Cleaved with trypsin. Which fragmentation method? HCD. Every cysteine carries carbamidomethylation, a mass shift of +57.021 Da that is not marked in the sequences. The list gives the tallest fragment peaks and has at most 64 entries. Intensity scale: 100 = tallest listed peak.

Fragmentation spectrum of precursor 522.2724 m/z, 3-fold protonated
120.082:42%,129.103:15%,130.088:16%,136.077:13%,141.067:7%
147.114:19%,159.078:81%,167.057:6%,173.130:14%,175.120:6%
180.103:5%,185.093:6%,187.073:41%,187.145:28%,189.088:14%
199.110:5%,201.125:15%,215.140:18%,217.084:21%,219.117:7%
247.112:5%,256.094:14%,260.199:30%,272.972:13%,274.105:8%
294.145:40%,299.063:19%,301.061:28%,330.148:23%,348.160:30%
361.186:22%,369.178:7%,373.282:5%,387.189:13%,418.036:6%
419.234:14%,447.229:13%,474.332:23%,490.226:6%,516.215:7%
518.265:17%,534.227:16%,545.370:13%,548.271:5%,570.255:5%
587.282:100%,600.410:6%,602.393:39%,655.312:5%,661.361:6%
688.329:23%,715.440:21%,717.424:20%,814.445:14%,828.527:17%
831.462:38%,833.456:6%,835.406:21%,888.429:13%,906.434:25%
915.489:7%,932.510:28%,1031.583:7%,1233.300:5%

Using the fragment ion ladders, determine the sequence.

Precursor at m/z 522.2724 and 3+, hence neutral mass 1563.795 Da.

y ladder, starting at 19.018 for water plus a proton, read from the C-terminus:
y1 147.114: +128.096 = K
y2 260.199: +113.085 = L/I
y3 373.282: +113.083 = L/I
y4 474.332: +101.050 = T
y5 545.370: +71.038 = A
y6 602.393: +57.023 = G
y7 717.424: +115.031 = D
y8 831.462: +114.038 = N
y9 932.510: +101.048 = T
y10 1031.583: +99.073 = V
Subtracting the last y ion from MH+: 533.22 = an unresolved gap

b-ion ladder, read starting at the N-terminus, from a single proton (1.007):
b? 187.073: +186.066 = perhaps W, or A + D, or E + G (order unknown)
b? 274.105: +87.032 = S
b? 387.189: +113.084 = L/I
b? 534.227: +147.038 = M(+15.99)

Reading, N- to C-terminus: [186.066]SLM[Oxidation]VTNDGATLLK (unresolved stretches are given as masses). L stands for leucine or isoleucine, which have the same mass.

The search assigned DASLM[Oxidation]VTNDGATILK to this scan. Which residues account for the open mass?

- DA: calculated 186.064, observed 186.066
Calculated mass 1563.781 Da; observed 1563.795 Da.

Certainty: 99%
Peaks accounted for: 129.103 -> y1-18, 130.088 -> y1-17, 147.114 -> y1, 159.078 -> a2, 173.130 -> int. SL-28, 187.073 -> b2, 187.145 -> y3^2, 201.125 -> int. SL, 215.140 -> int. TI, 219.117 -> int. M[Oxidation]V-28, 247.112 -> int. M[Oxidation]V, 256.094 -> b3-18, 260.199 -> y2, 274.105 -> b3, 330.148 -> int. SLM[Oxidation]-18, 348.160 -> int. SLM[Oxidation], 369.178 -> b4-18, 373.282 -> y3, 387.189 -> b4, 447.229 -> int. SLM[Oxidation]V, 474.332 -> y4, 516.215 -> b5-18, 534.227 -> b5, 545.370 -> y5, 602.393 -> y6, 717.424 -> y7, 814.445 -> y8-17, 831.462 -> y8, 915.489 -> y9-17, 932.510 -> y9, 1031.583 -> y10